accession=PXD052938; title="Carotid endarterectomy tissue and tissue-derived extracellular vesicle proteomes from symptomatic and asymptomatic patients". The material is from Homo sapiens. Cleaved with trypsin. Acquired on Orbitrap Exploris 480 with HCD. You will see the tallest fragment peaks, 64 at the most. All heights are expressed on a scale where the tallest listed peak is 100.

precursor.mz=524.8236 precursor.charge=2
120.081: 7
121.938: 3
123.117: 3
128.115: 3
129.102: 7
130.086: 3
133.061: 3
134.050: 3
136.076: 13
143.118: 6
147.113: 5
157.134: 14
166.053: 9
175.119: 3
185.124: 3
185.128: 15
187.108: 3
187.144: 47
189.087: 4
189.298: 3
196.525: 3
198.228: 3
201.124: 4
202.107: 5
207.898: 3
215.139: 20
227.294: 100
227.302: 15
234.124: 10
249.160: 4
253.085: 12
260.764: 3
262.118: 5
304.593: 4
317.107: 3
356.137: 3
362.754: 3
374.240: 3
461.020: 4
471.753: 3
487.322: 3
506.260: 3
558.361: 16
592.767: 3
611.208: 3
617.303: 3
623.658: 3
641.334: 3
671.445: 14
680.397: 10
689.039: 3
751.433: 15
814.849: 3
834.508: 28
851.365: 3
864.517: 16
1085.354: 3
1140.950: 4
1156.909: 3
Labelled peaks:
y1 +K	147.113
y4 +GAV	374.240
y5 +L	487.322
y6 +A	558.361
y7 +L	671.445
y8 +Y	834.508
b2 +TL	215.139
y1-H2O	129.102
y1-NH3	130.086
a2	187.144
Y immonium	136.076
Rank 1: TLYLALGAVK, very strong
Calculated monoisotopic mass: 1047.6328 Da; Error: -0.2 ppm; Explained intensity: 31%; Bonds covered: 6 of 9; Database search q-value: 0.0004; Source protein: Integrin alpha-9 (ITGA9, Q13797); Position in protein: 644-653; Organism: Homo sapiens; Measured neutral mass: 1047.633 Da